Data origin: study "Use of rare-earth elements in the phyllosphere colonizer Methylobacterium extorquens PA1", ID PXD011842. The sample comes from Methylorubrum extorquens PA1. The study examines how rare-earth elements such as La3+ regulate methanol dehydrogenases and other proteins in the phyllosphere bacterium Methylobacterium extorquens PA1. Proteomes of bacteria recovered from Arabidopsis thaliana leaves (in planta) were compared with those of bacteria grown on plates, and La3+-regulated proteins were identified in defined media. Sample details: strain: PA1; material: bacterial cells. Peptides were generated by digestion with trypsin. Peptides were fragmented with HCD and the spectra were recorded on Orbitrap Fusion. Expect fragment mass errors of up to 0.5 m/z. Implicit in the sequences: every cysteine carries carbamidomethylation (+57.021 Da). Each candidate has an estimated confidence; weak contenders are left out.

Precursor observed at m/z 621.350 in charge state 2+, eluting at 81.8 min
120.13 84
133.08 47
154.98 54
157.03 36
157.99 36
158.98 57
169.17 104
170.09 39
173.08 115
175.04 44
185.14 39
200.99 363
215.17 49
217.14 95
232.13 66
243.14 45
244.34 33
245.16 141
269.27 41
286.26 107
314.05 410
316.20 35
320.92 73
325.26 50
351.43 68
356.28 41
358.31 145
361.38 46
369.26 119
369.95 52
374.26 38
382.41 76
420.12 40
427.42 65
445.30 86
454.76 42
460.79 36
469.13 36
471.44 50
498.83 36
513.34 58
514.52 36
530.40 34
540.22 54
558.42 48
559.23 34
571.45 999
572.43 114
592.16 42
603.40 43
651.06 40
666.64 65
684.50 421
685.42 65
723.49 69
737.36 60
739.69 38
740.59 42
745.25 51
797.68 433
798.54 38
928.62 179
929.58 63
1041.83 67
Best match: AELMLLPIEGR
Probability: 99%
Mods: none
Formula: C55H96N14O16S
Explained intensity: 60%
Order taken from the database: A1-E2, P7-I8, G10-R11
Fragment annotation:
120.13 84 ?
133.08 47 ?
154.98 54 ?
157.03 36 ?
157.99 36 ?
158.98 57 ?
169.17 104 ?
170.09 39 ?
173.08 115 a2
175.04 44 ?
185.14 39 ?
200.99 363 b2
215.17 49 y2-NH3
217.14 95 ?
232.13 66 y2
243.14 45 ?
244.34 33 ?
245.16 141 ?
269.27 41 ?
286.26 107 a3
314.05 410 b3
316.20 35 ?
320.92 73 ?
325.26 50 ?
351.43 68 ?
356.28 41 ?
358.31 145 ?
361.38 46 y3
369.26 119 ?
369.95 52 ?
374.26 38 ?
382.41 76 ?
420.12 40 ?
427.42 65 b4-H2O
445.30 86 b4
454.76 42 ?
460.79 36 ?
469.13 36 ?
471.44 50 ?
498.83 36 ?
513.34 58 ?
514.52 36 ?
530.40 34 a5
540.22 54 ?
558.42 48 b5
559.23 34 ?
571.45 999 y5
572.43 114 y5 iso1
592.16 42 ?
603.40 43 ?
651.06 40 ?
666.64 65 ?
684.50 421 y6
685.42 65 y6 iso1
723.49 69 ?
737.36 60 ?
739.69 38 ?
740.59 42 ?
745.25 51 ?
797.68 433 y7
798.54 38 y7 iso1
928.62 179 y8
929.58 63 y8 iso1
1041.83 67 y9